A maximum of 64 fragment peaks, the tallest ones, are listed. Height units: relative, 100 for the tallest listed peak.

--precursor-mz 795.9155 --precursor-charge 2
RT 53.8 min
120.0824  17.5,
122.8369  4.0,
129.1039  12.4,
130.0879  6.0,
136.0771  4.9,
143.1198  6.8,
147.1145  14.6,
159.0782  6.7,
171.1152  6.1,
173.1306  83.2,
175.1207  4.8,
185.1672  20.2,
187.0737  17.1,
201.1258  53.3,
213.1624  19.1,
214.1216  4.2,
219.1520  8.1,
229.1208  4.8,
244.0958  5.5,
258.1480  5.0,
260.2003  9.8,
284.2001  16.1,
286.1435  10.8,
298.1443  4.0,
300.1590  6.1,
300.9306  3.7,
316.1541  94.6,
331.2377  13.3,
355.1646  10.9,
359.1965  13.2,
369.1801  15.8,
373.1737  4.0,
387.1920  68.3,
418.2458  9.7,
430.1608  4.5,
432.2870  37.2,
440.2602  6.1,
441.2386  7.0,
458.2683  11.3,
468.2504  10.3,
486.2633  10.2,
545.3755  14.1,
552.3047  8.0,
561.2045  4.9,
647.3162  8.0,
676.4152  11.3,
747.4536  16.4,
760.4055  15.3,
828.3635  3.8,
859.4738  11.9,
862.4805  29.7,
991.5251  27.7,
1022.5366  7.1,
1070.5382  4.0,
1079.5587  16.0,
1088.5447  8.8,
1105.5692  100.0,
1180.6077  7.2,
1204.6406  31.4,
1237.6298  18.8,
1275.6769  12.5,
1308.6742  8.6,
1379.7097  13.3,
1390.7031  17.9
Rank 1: SLDAVNEDAMITALK
Probability correct: 99%
Mods: none
Elemental formula: C67H115N17O25S
Mass error: +12.2 ppm
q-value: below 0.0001
Organism: Leuconostoc gelidum
Order not shown by the fragments: S1-L2
Annotation:
ion	m/z
y(1)-H2O	129.1039
y(1)-NH3	130.0879
int. AV-CO	143.1198
y(1)	147.1145
int. DA-CO	159.0782
int. AV	171.1152
a(2)	173.1306
int. DA	187.0737
b(2)	201.1258
int. VN	214.1216
int. LD	229.1208
int. NE	244.0958
y(2)	260.2003
int. DAV	286.1435
b(3)-H2O	298.1443
int. LDA	300.1590
b(3)	316.1541
y(3)	331.2377
a(4)	359.1965
b(4)-H2O	369.1801
b(4)	387.1920
int. NEDA	430.1608
y(4)	432.2870
a(5)	458.2683
b(5)-H2O	468.2504
b(5)	486.2633
y(5)	545.3755
y(6)	676.4152
y(7)	747.4536
y(8)	862.4805
y(9)	991.5251
y(10)-NH3	1088.5447
y(10)	1105.5692
y(11)	1204.6406
y(12)	1275.6769
y(13)	1390.7031
Further peaks fit a co-eluting peptide: IVAAGTGYVLNDGSVR (2+, m/z 796.44): y(1) 175.1207, b(2) 213.1624, b(3) 284.2001, y(4) 418.2458, y(6) 647.3162, y(7) 760.4055, y(8) 859.4738, y(9) 1022.5366, y(10) 1079.5587, y(11) 1180.6077, y(12) 1237.6298, y(13) 1308.6742, y(14) 1379.7097

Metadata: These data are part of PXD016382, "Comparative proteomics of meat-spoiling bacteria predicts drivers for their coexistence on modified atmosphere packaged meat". The enzyme used for digestion was trypsin. Recorded with HCD fragmentation (instrument: Q Exactive HF-X).